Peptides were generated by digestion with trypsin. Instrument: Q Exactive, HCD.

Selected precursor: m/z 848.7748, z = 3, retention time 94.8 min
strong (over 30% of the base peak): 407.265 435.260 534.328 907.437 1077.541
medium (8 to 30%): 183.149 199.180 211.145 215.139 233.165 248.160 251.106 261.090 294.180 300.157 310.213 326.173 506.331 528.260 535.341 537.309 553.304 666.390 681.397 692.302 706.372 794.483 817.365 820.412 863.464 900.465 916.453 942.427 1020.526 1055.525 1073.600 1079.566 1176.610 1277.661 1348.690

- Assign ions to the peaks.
  y10 at 1077.54 | b4 at 435.26 | a4 at 407.27 | b5 at 534.33 | y8 at 907.44 | a3 at 294.18 | b6 at 681.40 | y11 at 1176.61 | y9 at 1020.53 | a5 at 506.33 | y7 at 820.41 | y12 at 1277.66 | y13 at 1348.69 | y2 at 248.16 | LT internal at 215.14 | PI-CO internal at 183.15 | b7 at 794.48 | y20(2+) at 1055.53 | PI internal at 211.15

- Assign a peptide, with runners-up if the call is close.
  (pyro)-QPIIVFLTDGEATVGISNSEEITK (0.99)

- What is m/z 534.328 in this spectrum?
  m/z 534.328 is due to b5, that is, the first 5 residues (QPIIV), charge 1+.

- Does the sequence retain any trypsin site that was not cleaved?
  None.